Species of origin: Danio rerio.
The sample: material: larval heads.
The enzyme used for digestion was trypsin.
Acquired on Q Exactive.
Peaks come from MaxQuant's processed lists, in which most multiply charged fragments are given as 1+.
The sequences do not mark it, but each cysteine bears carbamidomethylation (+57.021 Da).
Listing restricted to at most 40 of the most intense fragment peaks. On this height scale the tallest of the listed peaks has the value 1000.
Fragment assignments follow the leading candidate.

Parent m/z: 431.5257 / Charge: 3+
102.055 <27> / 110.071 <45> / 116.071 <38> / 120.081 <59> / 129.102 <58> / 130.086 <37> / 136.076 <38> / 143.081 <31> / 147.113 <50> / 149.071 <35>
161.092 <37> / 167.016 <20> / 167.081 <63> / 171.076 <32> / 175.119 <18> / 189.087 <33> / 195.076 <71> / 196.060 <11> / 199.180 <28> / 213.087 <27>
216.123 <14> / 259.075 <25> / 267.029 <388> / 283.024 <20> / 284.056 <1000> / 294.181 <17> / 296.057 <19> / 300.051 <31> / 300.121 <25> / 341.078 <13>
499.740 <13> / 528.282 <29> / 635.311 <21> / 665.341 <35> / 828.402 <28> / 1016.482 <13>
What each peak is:
147.113,y1
294.181,y2
528.282,y4
665.341,y5
828.402,y6
1016.482,y8
129.102,y1-H2O
130.086,y1-NH3
499.740,y8-H2O^2
213.087,b2-CH4SO
259.075,b2-H2O
300.121,b3-CH4SO
102.055,a1
110.071,imm(H)
120.081,imm(F)
136.076,imm(Y)
Peptide call: EM(+15.99)STYHSFFK
Confidence in the match: confident
Modified residues: oxidation on M2
Chemical formula: C59H81N13O18S
Intensity explained: 21%
Cleavages seen: 6 of 9
Taxon: Danio rerio
Precursor neutral mass: 1291.555 Da
Stretches of unproven order: E1-M2, S3-T4, S7-F8